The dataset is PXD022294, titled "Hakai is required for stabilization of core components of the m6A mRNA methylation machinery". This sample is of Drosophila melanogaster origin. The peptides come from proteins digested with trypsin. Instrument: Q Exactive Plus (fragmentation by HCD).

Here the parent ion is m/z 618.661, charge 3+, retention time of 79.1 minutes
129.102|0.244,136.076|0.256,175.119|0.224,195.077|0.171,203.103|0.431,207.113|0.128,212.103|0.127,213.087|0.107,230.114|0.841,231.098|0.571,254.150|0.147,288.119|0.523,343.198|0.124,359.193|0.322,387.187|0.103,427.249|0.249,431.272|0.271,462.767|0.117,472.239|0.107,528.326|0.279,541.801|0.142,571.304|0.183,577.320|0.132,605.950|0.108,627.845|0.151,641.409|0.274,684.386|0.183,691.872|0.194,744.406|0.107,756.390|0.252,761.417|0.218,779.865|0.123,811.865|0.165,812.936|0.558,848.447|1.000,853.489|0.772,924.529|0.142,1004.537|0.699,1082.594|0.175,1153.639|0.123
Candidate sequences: {"TQLEQTAGTAPDLPQKR": 0.99}
Formula: C78H132N24O28; Theoretical neutral mass: 1852.9643 Da; Backbone bonds with an ion: 12 of 16; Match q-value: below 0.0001; Source protein: Tumor-supressor protein (l(3)mbt, O76931); Observed mass: 1852.961 Da; Residues whose order the peaks leave open: T1-Q2, G8-T9, P11-D12, Q15-K16
Peak assignments: y1 = 175.119; y3 = 431.272; y4 = 528.326; y5 = 641.409; y7 = 853.489; y7++ = 427.249; y8 = 924.529; y8++ = 462.767; y10 = 1082.594; y10++ = 541.801; y11 = 1153.639; y11++ = 577.320; y12++ = 627.845; y13++ = 691.872; y14++ = 756.390; y15++ = 812.936; b2 = 230.114; b3 = 343.198; b4 = 472.239; b2-H2O = 212.103; b2-NH3 = 213.087